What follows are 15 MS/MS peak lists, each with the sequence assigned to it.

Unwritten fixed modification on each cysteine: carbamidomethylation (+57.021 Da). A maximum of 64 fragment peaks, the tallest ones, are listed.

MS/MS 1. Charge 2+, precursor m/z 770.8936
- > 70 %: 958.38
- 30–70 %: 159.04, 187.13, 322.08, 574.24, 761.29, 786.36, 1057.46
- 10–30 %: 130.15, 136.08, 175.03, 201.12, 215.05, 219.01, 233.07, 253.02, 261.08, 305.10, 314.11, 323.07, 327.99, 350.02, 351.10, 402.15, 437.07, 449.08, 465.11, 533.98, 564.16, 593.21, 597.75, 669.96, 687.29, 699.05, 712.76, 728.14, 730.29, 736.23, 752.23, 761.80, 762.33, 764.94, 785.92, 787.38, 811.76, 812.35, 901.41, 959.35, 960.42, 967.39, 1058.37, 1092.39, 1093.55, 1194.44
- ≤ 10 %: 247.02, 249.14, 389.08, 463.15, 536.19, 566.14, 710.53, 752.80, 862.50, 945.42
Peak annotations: 730.29 [y7] | 945.42 [y9] | 1092.39 [y10] | 350.02 [b2] | 449.08 [b3] | 322.08 [a2] | 761.80 [prec-H2O++] | 136.08 [immonium Y]
Top hit: WYVFSQANGEVLK
How sure: high
Calculated mass: 1539.7722 Da | Precursor mass error: +0.3 ppm | Share of listed intensity explained: 12% | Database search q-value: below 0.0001

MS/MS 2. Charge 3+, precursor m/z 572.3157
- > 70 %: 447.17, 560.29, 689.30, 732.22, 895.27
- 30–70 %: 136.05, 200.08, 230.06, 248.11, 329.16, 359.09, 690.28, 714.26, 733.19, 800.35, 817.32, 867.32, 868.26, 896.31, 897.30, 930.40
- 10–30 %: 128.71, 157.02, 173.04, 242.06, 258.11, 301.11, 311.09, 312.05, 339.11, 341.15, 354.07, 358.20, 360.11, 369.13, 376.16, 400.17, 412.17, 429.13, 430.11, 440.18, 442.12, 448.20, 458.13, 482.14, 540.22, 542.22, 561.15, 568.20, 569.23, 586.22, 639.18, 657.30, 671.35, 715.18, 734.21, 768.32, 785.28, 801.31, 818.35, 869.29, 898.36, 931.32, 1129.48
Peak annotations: 248.11 [y2] | 376.16 [y3] | 447.17 [y4] | 560.29 [y5] | 689.30 [y6] | 817.32 [y7] | 930.40 [y8] | 1129.48 [y10] | 157.02 [b2] | 458.13 [b5] | 586.22 [b6] | 657.30 [b7] | 785.28 [b8] | 359.09 [y3-NH3] | 429.13 [y4-H2O] | 542.22 [y5-H2O] | 339.11 [b4-H2O] | 440.18 [b5-H2O] | 568.20 [b6-H2O] | 639.18 [b7-H2O] | 768.32 [b8-NH3] | 329.16 [a4 or b7++] | 430.11 [y4-NH3 or a5] | 448.20 [y4 isotope] | 561.15 [y5 isotope] | 690.28 [y6 isotope] | 818.35 [y7 isotope] | 931.32 [y8 isotope]
Top hit: VGSITQAQLQEIAQTK
How sure: very high
Calculated mass: 1713.9261 Da | Precursor mass error: -0.5 ppm | Share of listed intensity explained: 42% | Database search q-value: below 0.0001

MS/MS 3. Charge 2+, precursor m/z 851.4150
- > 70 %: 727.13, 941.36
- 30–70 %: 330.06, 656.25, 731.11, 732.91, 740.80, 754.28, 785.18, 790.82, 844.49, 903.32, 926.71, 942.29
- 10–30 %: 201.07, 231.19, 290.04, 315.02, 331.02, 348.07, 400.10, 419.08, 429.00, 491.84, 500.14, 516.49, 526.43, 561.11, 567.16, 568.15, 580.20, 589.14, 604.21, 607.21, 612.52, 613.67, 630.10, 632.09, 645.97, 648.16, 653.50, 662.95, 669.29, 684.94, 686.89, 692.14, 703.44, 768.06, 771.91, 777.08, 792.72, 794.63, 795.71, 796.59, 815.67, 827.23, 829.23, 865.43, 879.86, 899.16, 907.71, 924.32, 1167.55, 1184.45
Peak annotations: 844.49 [y8] | 941.36 [y9] | 1184.45 [y11] | 201.07 [b2] | 348.07 [b3] | 1167.55 [y11-NH3] | 330.06 [b3-H2O] | 500.14 [b5-H2O] | 419.08 [a4] | 942.29 [y9 isotope]
Top hit: EAM[Oxidation]VAQDPGNNIASLR
How sure: high
Calculated mass: 1700.8152 Da | Precursor mass error: +0.2 ppm | Share of listed intensity explained: 23% | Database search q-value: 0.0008

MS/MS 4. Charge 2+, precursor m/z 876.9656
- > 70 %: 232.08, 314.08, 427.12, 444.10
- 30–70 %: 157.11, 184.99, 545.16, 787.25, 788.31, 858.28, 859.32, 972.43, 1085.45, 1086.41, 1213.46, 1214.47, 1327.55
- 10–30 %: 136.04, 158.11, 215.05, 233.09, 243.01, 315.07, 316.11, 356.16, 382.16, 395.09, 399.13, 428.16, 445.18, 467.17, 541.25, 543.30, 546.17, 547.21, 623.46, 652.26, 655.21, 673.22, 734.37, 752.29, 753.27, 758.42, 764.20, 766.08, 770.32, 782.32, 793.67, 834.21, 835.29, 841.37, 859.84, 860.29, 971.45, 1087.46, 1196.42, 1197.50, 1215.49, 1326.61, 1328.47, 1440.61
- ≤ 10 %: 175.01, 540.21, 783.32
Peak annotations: 175.01 [y1] | 232.08 [y2] | 444.10 [y4] | 545.16 [y5] | 673.22 [y6] | 787.25 [y7] | 858.28 [y8] | 971.45 [y9] | 1085.45 [y10] | 543.30 [y10++] | 1213.46 [y11] | 1326.61 [y12] | 184.99 [b2] | 314.08 [b3] | 427.12 [b4] | 540.21 [b5] | 782.32 [b7] | 215.05 [y2-NH3] | 655.21 [y6-H2O] | 770.32 [y7-NH3] | 1196.42 [y11-NH3] | 157.11 [a2] | 399.13 [a4] | 841.37 [y15++ or y8-NH3] | 428.16 [b4 isotope] | 445.18 [y4 isotope] | 546.17 [y5 isotope] | 783.32 [b7 isotope] | 788.31 [y7 isotope] | 859.32 [y8 isotope] | 1197.50 [y11-NH3 isotope] | 1214.47 [y11 isotope]
Top hit: AIEILQNLANQTPDGR
How sure: very high
Calculated mass: 1751.9166 Da | Precursor mass error: +0.0 ppm | Share of listed intensity explained: 70% | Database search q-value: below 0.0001

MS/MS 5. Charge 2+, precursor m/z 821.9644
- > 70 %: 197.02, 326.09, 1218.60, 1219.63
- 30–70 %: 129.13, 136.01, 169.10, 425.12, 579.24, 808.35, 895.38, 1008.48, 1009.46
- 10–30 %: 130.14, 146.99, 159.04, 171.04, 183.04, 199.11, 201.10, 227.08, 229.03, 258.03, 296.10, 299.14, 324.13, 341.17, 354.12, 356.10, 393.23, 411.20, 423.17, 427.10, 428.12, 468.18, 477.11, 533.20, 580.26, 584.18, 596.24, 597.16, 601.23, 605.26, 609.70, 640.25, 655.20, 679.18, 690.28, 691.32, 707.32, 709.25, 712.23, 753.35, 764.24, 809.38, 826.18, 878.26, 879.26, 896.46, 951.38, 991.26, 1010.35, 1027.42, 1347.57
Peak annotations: 146.99 [y1] | 393.23 [y3] | 579.24 [y4] | 707.32 [y5] | 808.35 [y6] | 895.38 [y7] | 1008.48 [y8] | 1218.60 [y10] | 609.70 [y10++] | 1347.57 [y11] | 197.02 [b2] | 296.10 [b3] | 425.12 [b4] | 129.13 [y1-H2O] | 229.03 [y2-NH3] | 690.28 [y5-NH3] | 169.10 [a2] | 159.04 [immonium W] | 580.26 [y4 isotope] | 809.38 [y6 isotope] | 896.46 [y7 isotope] | 1009.46 [y8 isotope] | 1219.63 [y10 isotope]
Top hit: VPVEPLLSTQWFVK
How sure: very high
Calculated mass: 1641.9130 Da | Precursor mass error: +0.7 ppm | Share of listed intensity explained: 52% | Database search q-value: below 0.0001

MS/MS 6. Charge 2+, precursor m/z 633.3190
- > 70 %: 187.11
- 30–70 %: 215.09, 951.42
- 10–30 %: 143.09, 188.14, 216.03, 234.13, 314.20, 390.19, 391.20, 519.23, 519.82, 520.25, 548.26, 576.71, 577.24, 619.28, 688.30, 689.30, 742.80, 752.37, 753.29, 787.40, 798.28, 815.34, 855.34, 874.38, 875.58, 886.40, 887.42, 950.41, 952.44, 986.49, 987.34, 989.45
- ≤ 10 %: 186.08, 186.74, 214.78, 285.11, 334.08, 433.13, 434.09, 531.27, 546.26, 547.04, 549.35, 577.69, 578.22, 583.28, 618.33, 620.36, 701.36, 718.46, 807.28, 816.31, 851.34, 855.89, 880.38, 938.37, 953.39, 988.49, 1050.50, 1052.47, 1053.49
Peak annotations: 548.26 [y4] | 752.37 [y6] | 851.34 [y7] | 938.37 [y8] | 1052.47 [y9] | 143.09 [b2] | 718.46 [b8] | 815.34 [b9] | 433.13 [y3-H2O] | 531.27 [y4-NH3] | 701.36 [b8-NH3] | 798.28 [b9-NH3] | 186.08 [a3] | 549.35 [y4 isotope]
Top hit: AAANSVGM[Oxidation]PLYR
How sure: high
Calculated mass: 1264.6234 Da | Precursor mass error: +0.0 ppm | Share of listed intensity explained: 16% | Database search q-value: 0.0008

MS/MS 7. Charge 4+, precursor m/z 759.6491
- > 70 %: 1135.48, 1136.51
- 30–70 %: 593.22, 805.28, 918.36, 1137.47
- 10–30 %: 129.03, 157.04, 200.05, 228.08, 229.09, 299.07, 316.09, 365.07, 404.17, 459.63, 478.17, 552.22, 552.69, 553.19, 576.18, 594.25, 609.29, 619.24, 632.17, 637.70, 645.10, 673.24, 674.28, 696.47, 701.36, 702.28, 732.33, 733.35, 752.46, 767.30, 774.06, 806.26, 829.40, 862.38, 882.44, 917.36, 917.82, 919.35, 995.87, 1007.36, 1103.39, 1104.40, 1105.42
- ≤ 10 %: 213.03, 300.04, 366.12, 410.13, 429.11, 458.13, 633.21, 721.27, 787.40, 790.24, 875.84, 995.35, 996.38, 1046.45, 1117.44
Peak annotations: 404.17 [y4] | 767.30 [y7] | 1135.48 [y11] | 732.33 [y14++] | 917.36 [y18++] | 995.35 [y20++] | 228.08 [b2] | 365.07 [b3] | 478.17 [b4] | 593.22 [b5] | 805.28 [b7] | 918.36 [b8] | 459.63 [b8++] | 1046.45 [b9] | 1103.39 [b10] | 552.22 [b10++] | 129.03 [y1-H2O] | 862.38 [y8-H2O] | 1117.44 [y11-H2O] | 576.18 [b5-NH3] | 200.05 [a2 or y2-H2O] | 673.24 [b6-NH3 or b13++] | 594.25 [b5 isotope] | 806.26 [b7 isotope] | 919.35 [b8 isotope] | 1104.40 [b10 isotope] | 1136.51 [y11 isotope]
Top hit: INHLDPDIQGVAAIDEAKPGTLSYIEGAK
How sure: very high
Calculated mass: 3034.5611 Da | Precursor mass error: +2.0 ppm | Share of listed intensity explained: 59% | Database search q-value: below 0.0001

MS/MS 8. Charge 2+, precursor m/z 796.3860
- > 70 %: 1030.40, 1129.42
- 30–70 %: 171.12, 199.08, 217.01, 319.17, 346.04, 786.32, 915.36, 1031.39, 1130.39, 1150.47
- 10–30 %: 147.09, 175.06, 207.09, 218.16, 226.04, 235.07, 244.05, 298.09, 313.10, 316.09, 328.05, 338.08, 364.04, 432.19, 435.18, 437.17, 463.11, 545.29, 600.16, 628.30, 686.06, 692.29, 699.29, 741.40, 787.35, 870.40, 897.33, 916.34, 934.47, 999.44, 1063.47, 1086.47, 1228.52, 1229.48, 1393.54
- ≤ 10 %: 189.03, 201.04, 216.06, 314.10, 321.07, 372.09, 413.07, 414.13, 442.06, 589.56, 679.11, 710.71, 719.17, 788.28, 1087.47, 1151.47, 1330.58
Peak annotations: 175.06 [y1] | 338.08 [y2] | 437.17 [y3] | 600.16 [y4] | 699.29 [y5] | 786.32 [y6] | 915.36 [y7] | 1030.40 [y8] | 1129.42 [y9] | 1228.52 [y10] | 235.07 [b2] | 364.04 [b3] | 463.11 [b4] | 321.07 [y2-NH3] | 897.33 [y7-H2O] | 217.01 [b2-H2O] | 346.04 [b3-H2O] | 207.09 [a2] | 435.18 [a4] | 916.34 [y7 isotope] | 1031.39 [y8 isotope] | 1130.39 [y9 isotope] | 1229.48 [y10 isotope]
Top hit: FSEVVDESVYVYR
How sure: very high
Calculated mass: 1590.7566 Da | Precursor mass error: +0.5 ppm | Share of listed intensity explained: 55% | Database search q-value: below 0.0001

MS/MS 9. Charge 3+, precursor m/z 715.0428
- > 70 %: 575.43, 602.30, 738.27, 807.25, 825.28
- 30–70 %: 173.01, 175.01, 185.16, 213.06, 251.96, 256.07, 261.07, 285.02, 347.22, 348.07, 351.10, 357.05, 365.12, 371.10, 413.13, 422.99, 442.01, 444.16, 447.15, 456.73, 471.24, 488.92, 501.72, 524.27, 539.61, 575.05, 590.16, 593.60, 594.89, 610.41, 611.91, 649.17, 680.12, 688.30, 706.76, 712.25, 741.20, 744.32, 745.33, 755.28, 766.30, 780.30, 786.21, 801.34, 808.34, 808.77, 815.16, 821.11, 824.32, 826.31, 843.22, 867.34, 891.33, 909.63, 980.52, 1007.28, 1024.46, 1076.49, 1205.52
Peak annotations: 744.32 [y6] | 891.33 [y7] | 1076.49 [y9] | 1205.52 [y10] | 251.96 [b2] | 365.12 [b3] | 738.27 [b6] | 825.28 [b7] | 413.13 [b7++] | 826.31 [b7 isotope]
Top hit: HNIPLYSLENAFNIQELK
How sure: very high
Calculated mass: 2142.1110 Da | Precursor mass error: -2.0 ppm | Share of listed intensity explained: 19% | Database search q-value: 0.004

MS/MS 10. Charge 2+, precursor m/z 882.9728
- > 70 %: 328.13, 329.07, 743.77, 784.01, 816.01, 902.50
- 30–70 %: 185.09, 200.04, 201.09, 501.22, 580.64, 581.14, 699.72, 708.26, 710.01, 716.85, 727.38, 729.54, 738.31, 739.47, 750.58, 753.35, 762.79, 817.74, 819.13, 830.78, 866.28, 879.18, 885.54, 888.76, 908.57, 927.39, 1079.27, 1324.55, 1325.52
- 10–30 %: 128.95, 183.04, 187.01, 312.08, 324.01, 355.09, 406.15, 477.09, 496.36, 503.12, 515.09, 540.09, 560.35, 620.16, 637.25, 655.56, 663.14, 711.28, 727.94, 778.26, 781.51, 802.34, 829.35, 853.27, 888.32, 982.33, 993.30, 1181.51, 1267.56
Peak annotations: 501.22 [y4] | 1267.56 [y12] | 1324.55 [y13] | 663.14 [y13++] | 328.13 [b3] | 128.95 [y1-H2O] | 185.09 [a2]
Top hit: VLDIGSGTGDGYELLKK
How sure: high
Calculated mass: 1763.9305 Da | Precursor mass error: +0.3 ppm | Share of listed intensity explained: 12% | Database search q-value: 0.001

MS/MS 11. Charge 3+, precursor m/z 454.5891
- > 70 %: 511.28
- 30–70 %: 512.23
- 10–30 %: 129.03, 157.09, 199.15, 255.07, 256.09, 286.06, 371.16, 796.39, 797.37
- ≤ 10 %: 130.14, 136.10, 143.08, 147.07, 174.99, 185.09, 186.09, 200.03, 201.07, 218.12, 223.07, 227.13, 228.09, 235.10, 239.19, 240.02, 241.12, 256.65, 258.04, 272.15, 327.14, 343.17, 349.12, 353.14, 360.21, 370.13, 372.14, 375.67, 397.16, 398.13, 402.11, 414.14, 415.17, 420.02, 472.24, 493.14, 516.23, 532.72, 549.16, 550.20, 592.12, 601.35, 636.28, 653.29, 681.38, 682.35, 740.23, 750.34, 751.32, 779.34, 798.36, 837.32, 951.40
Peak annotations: 147.07 [y1] | 402.11 [y4] | 516.23 [y5] | 653.29 [y6] | 327.14 [y6++] | 750.34 [y7] | 375.67 [y7++] | 837.32 [y8] | 951.40 [y9] | 532.72 [y10++] | 185.09 [b2] | 129.03 [y1-H2O] | 157.09 [a2]
Top hit: AILINSPHNPTGK
How sure: high
Calculated mass: 1360.7463 Da | Precursor mass error: -0.6 ppm | Share of listed intensity explained: 18% | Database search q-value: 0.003

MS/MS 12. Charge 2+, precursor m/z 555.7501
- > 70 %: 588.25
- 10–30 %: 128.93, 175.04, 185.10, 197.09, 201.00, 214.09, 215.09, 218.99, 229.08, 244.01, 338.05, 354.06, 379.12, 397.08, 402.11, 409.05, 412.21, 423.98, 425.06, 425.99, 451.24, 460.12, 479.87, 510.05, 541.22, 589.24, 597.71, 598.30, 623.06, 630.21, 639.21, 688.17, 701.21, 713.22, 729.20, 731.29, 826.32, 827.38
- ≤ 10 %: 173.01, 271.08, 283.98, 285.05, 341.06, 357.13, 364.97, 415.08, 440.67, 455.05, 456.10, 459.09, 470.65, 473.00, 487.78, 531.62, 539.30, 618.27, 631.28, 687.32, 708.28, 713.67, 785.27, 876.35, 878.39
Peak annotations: 175.04 [y1] | 338.05 [y2] | 630.21 [y4] | 729.20 [y5] | 876.35 [y6] | 354.06 [a3]
Top hit: SM[Oxidation]FVYEYR
How sure: high
Calculated mass: 1109.4852 Da | Precursor mass error: +0.4 ppm | Share of listed intensity explained: 10% | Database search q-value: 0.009

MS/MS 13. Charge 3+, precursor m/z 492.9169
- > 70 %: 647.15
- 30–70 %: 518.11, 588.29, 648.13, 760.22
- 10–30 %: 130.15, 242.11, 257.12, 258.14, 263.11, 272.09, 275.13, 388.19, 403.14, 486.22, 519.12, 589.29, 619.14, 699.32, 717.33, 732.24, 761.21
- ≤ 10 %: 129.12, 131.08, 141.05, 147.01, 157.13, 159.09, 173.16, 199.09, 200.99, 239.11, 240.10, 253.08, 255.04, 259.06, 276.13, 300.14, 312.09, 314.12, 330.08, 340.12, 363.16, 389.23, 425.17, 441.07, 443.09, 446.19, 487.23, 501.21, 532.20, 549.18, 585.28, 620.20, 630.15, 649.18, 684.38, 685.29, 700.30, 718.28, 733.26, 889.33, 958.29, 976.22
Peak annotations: 147.01 [y1] | 275.13 [y2] | 388.19 [y3] | 501.21 [y4] | 588.29 [y5] | 717.33 [y6] | 272.09 [b2] | 403.14 [b3] | 518.11 [b4] | 647.15 [b5] | 760.22 [b6] | 889.33 [b7] | 976.22 [b8] | 257.12 [y2-H2O] | 258.14 [y2-NH3] | 699.32 [y6-H2O] | 255.04 [b2-NH3] | 630.15 [b5-NH3] | 958.29 [b8-H2O] | 619.14 [a5] | 389.23 [y3 isotope] | 519.12 [b4 isotope] | 589.29 [y5 isotope] | 648.13 [b5 isotope] | 718.28 [y6 isotope] | 761.21 [b6 isotope]
Top hit: DRMDELESLIQK
How sure: very high
Calculated mass: 1475.7290 Da | Precursor mass error: -0.1 ppm | Share of listed intensity explained: 66% | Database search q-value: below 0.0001

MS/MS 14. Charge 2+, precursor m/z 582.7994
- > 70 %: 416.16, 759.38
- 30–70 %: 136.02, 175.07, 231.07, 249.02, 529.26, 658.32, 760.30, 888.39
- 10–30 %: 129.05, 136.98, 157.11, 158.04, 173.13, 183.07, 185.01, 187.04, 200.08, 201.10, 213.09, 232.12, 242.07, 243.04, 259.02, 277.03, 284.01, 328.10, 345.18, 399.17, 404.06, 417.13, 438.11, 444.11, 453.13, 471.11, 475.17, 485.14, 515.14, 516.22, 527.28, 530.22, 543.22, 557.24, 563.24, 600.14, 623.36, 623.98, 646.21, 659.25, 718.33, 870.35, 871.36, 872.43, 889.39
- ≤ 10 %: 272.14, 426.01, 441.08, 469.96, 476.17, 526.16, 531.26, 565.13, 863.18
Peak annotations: 175.07 [y1] | 345.18 [y3] | 416.16 [y4] | 529.26 [y5] | 658.32 [y6] | 759.38 [y7] | 888.39 [y8] | 277.03 [b2] | 158.04 [y1-NH3] | 328.10 [y3-NH3] | 399.17 [y4-NH3] | 871.36 [y8-NH3] | 259.02 [b2-H2O] | 249.02 [a2] | 417.13 [y4 isotope] | 530.22 [y5 isotope] | 659.25 [y6 isotope] | 760.30 [y7 isotope] | 889.39 [y8 isotope]
Top hit: EFETEIAGIR
How sure: very high
Calculated mass: 1163.5823 Da | Precursor mass error: +1.7 ppm | Share of listed intensity explained: 51% | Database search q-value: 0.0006

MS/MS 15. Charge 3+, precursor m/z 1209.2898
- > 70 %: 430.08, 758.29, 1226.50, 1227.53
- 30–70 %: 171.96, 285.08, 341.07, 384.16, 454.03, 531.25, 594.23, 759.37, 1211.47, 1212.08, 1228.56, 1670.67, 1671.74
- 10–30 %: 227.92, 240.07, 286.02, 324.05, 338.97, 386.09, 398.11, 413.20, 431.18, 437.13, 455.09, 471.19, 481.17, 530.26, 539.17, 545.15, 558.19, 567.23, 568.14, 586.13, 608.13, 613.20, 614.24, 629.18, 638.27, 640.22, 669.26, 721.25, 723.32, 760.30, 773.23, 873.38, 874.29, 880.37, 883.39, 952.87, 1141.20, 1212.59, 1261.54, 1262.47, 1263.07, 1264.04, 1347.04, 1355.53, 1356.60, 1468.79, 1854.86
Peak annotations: 430.08 [y4] | 531.25 [y5] | 758.29 [y8] | 873.38 [y9] | 437.13 [y9++] | 1226.50 [y12] | 1355.53 [y13] | 1468.79 [y14] | 1670.67 [y16] | 1854.86 [y18] | 1211.47 [y23++] | 1261.54 [y24++] | 1347.04 [y26++] | 1671.74 [y31++] | 171.96 [b2] | 285.08 [b3] | 384.16 [b4] | 773.23 [b14++] | 413.20 [y4-NH3] | 883.39 [y17-H2O++] | 594.23 [b6-NH3] | 431.18 [y4 isotope] | 759.37 [y8 isotope] | 874.29 [y9 isotope] | 1227.53 [y12 isotope]
Top hit: GNIVLNYCGITPQDLIAISDLEPQKDGAVTPGTR
How sure: high
Calculated mass: 3624.8458 Da | Precursor mass error: +0.5 ppm | Share of listed intensity explained: 53% | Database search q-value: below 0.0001

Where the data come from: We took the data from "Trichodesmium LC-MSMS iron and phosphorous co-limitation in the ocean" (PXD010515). The sample derives from Trichodesmium erythraeum IMS101. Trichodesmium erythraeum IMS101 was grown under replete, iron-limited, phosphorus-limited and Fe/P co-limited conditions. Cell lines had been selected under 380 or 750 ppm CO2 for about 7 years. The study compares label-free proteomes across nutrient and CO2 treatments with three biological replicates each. Proteins were proteolysed with trypsin. Mass spectrometer: Orbitrap Fusion. The fragment scans are low resolution (about ±0.5 m/z).